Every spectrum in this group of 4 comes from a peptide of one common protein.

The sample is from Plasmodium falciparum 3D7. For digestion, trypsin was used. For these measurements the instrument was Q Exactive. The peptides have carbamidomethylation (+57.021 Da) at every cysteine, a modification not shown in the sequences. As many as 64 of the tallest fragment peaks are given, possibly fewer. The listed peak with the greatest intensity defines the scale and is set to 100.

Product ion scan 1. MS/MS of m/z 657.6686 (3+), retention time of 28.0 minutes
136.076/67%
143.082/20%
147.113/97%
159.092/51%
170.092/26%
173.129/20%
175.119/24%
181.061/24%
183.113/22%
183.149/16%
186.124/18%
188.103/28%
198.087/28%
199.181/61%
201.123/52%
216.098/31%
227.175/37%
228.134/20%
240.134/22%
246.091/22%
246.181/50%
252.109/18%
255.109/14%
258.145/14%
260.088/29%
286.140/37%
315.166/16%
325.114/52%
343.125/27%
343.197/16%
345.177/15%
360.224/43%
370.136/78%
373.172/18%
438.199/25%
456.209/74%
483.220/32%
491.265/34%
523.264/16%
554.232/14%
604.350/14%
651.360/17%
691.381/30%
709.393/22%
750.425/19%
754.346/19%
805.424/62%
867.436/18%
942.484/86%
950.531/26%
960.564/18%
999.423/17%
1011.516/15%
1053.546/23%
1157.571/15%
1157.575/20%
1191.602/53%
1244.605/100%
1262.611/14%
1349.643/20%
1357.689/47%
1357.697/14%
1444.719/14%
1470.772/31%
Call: QSGDILLSSQHNSLMNVK
Assignment confidence: 99%
Annotated peaks:
ion	m/z
y11	1244.605
y1	147.113
y8	942.484
b4-H2O	370.136
y7	805.424
internal-IL-CO	199.181
internal-LS	201.123
y2	246.181
y12	1357.689
y3	360.224
internal-GDI	286.140
internal-IL	227.175
y4	491.265
b5-H2O	483.220
y13	1470.772
b2	216.098
y6	691.381
internal-SGD	260.088
a2	188.103
b2-H2O	198.087
internal-LS-H2O	183.113
internal-MN	246.091
b7-H2O	709.393
y10	1157.575
internal-LS-CO	173.129
b13-H2O	1349.643
internal-HN	252.109
internal-SGDI	373.172
y3-NH3	343.197
internal-NSL	315.166
b10-H2O	1011.516
b12-H2O	1262.611
b3-H2O	255.109
y5	604.350

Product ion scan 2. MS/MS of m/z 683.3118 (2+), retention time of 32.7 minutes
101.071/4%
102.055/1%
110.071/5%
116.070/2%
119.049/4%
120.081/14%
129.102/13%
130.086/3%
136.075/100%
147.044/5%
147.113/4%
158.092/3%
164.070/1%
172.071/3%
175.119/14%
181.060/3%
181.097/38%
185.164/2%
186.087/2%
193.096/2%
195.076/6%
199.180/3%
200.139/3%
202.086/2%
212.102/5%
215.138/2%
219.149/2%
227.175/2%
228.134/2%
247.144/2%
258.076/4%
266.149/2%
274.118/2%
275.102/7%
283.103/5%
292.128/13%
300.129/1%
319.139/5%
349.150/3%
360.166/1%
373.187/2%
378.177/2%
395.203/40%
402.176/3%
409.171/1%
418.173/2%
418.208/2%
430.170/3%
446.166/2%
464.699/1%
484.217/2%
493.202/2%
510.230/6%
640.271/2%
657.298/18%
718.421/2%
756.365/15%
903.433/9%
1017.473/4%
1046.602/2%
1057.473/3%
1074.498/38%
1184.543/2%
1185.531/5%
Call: YQGNFVFDGYR
Assignment confidence: 99%
Annotated peaks:
ion	m/z
imm. Y	136.075
y3	395.203
y9	1074.498
y5	657.298
y6	756.365
y1	175.119
imm. F	120.081
b2	292.128
y7	903.433
b2-NH3	275.102
y4	510.230
internal-GNF	319.139
y10-NH3	1185.531
y8	1017.473
imm. Q	101.071
y1-NH3	158.092
y9-NH3	1057.473
b3	349.150
internal-GN	172.071
y5-NH3	640.271
y10-H2O	1184.543
internal-QG	186.087
y3-NH3	378.177
y4-NH3	493.202
b4-NH3	446.166
internal-FV-CO	219.149
internal-GNFV	418.208
b2-H2O	274.118
internal-FV	247.144
internal-QGN	300.129

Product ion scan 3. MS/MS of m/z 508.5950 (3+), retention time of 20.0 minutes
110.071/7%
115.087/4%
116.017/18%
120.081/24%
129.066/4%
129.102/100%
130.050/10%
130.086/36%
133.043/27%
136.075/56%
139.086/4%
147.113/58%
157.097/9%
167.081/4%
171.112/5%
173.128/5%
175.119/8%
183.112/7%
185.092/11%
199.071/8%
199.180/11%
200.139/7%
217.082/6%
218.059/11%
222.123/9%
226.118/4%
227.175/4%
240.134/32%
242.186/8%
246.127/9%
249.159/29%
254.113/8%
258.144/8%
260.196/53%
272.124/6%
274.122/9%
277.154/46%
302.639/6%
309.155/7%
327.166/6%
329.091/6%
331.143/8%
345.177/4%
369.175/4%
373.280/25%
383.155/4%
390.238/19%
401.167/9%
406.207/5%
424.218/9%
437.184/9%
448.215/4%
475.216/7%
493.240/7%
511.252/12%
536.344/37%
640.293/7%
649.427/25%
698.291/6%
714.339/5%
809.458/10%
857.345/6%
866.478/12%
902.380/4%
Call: EKPSSEGCLYLLK
Assignment confidence: 98%
Annotated peaks:
ion	m/z
y1-H2O	129.102
y1	147.113
imm. Y	136.075
y2	260.196
internal-LY	277.154
y4	536.344
y1-NH3	130.086
b2-H2O	240.134
internal-LY-CO	249.159
imm. C(cam)	133.043
y5	649.427
y3	373.280
internal-LYL	390.238
y7	866.478
b5-H2O	511.252
internal-LL-CO	199.180
internal-GC	218.059
internal-PS	185.092
y6	809.458
internal-PS-CO	157.097
internal-CL	274.122
b4-H2O	424.218
internal-PSSE	401.167
internal-CLY	437.184
internal-CL-CO	246.127
y2-H2O	242.186
internal-PSS-H2O	254.113
internal-SE-H2O	199.071
internal-GCL	331.143
b2	258.144
b6-H2O	640.293
internal-SE	217.082
b8-H2O	857.345
internal-PSS	272.124
internal-PS-H2O	167.081
internal-LL	227.175

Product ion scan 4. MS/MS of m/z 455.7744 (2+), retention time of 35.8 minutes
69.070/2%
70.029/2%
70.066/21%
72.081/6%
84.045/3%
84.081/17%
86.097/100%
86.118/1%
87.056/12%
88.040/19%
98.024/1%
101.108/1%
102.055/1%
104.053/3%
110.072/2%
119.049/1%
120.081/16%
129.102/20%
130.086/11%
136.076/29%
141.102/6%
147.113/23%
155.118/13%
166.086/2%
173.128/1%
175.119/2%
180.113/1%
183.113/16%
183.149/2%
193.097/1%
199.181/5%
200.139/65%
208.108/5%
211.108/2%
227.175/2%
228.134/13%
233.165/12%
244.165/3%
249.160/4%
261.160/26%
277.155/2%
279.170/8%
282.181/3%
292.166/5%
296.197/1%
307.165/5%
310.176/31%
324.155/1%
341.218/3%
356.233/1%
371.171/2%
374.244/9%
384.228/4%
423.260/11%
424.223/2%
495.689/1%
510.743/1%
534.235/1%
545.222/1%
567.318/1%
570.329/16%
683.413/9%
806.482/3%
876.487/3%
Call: NLIFLYK
Assignment confidence: 99%
Annotated peaks:
ion	m/z
imm. L/I	86.097
a2	200.139
y2	310.176
imm. Y	136.076
internal-IF	261.160
y1	147.113
y1-H2O	129.102
imm. K-NH3	84.081
y4	570.329
imm. F	120.081
b2	228.134
a1	87.056
internal-IF-CO	233.165
y3	423.260
y1-NH3	130.086
y5	683.413
internal-LIF	374.244
internal-LI-CO	199.181
y2-H2O	292.166
b3	341.218
b2-NH3	211.108
internal-LI	227.175
y4-NH3^2	277.155
internal-FLY	424.223
imm. K	101.108

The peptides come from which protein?
Translocon component PTEX88 (PF3D7_1105600, Q8IIU7).

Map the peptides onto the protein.
QSGDILLSSQHNSLMNVK (25-42), NLIFLYK (90-96), EKPSSEGCLYLLK (321-333), YQGNFVFDGYR (508-518).

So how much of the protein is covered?
The protein has 777 residues and they cover 49 of them (6%).